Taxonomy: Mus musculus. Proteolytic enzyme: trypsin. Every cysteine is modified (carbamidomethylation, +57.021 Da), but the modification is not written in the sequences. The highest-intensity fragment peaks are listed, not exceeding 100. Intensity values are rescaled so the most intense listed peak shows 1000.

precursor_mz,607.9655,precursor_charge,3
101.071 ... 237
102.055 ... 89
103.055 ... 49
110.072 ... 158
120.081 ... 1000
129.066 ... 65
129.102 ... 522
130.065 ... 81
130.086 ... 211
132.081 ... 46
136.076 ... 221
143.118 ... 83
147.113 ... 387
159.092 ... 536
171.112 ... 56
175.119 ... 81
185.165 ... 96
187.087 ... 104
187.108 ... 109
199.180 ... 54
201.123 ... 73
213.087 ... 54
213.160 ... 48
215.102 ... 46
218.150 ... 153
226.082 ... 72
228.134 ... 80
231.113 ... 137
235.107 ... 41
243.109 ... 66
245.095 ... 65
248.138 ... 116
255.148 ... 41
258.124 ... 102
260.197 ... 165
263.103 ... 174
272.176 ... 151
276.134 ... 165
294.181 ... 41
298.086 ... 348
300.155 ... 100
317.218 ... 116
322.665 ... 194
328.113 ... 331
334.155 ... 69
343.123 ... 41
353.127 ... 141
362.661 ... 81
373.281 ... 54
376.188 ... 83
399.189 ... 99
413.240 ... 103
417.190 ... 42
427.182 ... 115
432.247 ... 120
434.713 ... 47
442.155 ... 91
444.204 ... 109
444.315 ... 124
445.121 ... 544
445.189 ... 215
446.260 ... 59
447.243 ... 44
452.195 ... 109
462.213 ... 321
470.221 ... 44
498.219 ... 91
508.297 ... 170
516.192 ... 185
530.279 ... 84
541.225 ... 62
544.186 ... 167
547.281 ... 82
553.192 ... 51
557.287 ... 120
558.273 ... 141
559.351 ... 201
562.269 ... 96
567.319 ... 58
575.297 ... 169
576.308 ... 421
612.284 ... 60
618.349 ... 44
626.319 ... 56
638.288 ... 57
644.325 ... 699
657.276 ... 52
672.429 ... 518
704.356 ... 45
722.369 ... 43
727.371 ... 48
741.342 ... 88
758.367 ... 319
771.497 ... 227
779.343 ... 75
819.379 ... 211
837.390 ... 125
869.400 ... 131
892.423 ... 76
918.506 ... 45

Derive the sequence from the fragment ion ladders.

Since the precursor at m/z 607.9655 has charge 3+, its neutral mass is 1820.875 Da.

Series: y; read from: C-terminus; start: water plus a proton (19.018):
y1 147.113: +128.095 = K
y2 218.150: +71.037 = A
y3 317.218: +99.068 = V
y4 432.247: +115.029 = D
y6 644.325: +212.078 = maybe D + P; order not shown
y7 758.367: +114.042 = N
What remains between the final y ion and the whole peptide (MH+)? 1063.51 = a gap of unknown composition

b series read N-terminus first; origin at a proton (1.007):
b2 276.134: +275.127 = maybe F + Q, or K + M(+15.99); order not shown
b3 462.213: +186.079 = W
b4 575.297: +113.084 = L/I
b5 722.369: +147.072 = F
b6 837.390: +115.021 = D

Given the precursor mass, the b ion at 837.390 and the y ion at 758.367 break bonds that are 227.13 apart: maybe A + R, or L/I + N, or Q + V; order not shown

What the steps support is <gap 275.127>WLFD<gap 227.13>N<gap 212.078>DVAK; they leave the rest open. L stands for leucine or isoleucine, which have the same mass.

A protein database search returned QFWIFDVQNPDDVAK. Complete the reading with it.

275.127 Da is QF, whose residues add up to 275.127.
227.13 Da is VQ, whose residues add up to 227.127.
212.078 Da is PD, whose residues add up to 212.080.
Whole peptide: calculated 1820.873 Da, measured 1820.875.

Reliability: near certain, 99%
Peaks accounted for: 120.081 = imm. F, 644.325 = y6, 159.092 = imm. W, 129.102 = y1-H2O, 147.113 = y1, 328.113 = internal PDD, 462.213 = b3, 758.367 = y7, 101.071 = a1, 445.189 = b3-NH3, 819.379 = b6-H2O, 130.086 = y1-NH3, 322.665 = y6^2+, 263.103 = internal FD, 575.297 = b4, 276.134 = b2, 218.150 = y2, 558.273 = b4-NH3, 869.400 = y8-NH3, 837.390 = b6, 557.287 = b4-H2O, 432.247 = y4, 248.138 = a2, 317.218 = y3, 427.182 = internal PDDV, 187.108 = internal DV-CO, 444.204 = b3-H2O, 258.124 = b2-H2O, 562.269 = internal WIFD, 442.155 = internal NPDD, 498.219 = internal PDDVA, 741.342 = y7-NH3, 143.118 = internal VA-CO, 376.188 = internal IFD, 228.134 = internal VQ, 201.123 = y2-NH3, 334.155 = internal FW, 243.109 = internal QN, 171.112 = internal VA, 626.319 = y6-H2O, 213.087 = internal PD, 434.713 = y8-H2O^2+, 215.102 = internal DV, 704.356 = b5-H2O, 722.369 = b5, 235.107 = internal FD-CO